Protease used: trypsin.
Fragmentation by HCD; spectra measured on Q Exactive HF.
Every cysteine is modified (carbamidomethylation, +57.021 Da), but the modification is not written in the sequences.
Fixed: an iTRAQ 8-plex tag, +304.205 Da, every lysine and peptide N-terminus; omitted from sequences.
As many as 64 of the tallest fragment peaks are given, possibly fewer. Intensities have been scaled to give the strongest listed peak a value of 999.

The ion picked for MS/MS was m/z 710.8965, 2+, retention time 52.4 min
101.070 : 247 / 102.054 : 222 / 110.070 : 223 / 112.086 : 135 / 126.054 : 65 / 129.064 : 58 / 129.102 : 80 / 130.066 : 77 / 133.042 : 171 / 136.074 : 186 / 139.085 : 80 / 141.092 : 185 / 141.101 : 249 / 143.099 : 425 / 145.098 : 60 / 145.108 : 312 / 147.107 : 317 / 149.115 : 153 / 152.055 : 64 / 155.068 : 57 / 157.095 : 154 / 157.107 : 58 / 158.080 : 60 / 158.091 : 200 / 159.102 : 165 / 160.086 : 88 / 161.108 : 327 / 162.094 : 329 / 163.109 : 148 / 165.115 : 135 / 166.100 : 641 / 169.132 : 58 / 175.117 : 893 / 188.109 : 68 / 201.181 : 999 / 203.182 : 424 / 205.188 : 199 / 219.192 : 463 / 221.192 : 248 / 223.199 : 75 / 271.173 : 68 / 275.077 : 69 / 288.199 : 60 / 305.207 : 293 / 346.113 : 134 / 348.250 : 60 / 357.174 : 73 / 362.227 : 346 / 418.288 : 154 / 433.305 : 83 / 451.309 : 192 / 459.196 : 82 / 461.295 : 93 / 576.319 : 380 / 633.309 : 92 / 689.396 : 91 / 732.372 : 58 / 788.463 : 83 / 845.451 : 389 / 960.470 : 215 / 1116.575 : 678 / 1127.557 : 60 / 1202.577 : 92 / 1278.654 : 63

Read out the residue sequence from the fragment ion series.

The neutral mass calculated from the precursor m/z 710.8965 and charge 2+ is 1419.778 Da.

y ions in order from the C-terminus, measured from water plus a proton (19.018):
y1 175.117: +156.099 = R
y2 288.199: +113.082 = L/I
y ion 633.309: +345.110 = a stretch that the mass alone does not identify
y ion 732.372: +99.063 = V
y ion 845.451: +113.079 = L/I
y ion 960.470: +115.019 = D
From: last y ion; to: whole peptide (MH+); difference: 460.32 = maybe R, after taking off the terminal +304.21

Here is the b series, read from the N-terminus and starting from a proton (1.007):
b1 362.227: +361.220 = G with the terminal +304.21
b2 461.295: +99.068 = V
b3 576.319: +115.024 = D
b4 689.396: +113.077 = L/I
b5 788.463: +99.067 = V

The steps fix GVDLV[345.110]LR, where a mass stands for residues that they leave open. Read L as L or I.

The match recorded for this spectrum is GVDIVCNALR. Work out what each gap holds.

345.110 = C[Carbamidomethyl]NA (calculated 345.111)
Peptide mass: 1419.781 Da (calculated).

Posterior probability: 0.99
Ion assignments:
y1	175.117
y2	288.199
y5	633.309
y6	732.372
y7	845.451
y8	960.470
b1	362.227
b2	461.295
b3	576.319
b4	689.396
b5	788.463
y1-H2O	157.107
y1-NH3	158.091
y2-NH3	271.173
a2	433.305
internal CNA	346.113
internal CNAL	459.196
imm(R-NH3)	112.086
imm(C(cam))	133.042
intact tag	305.207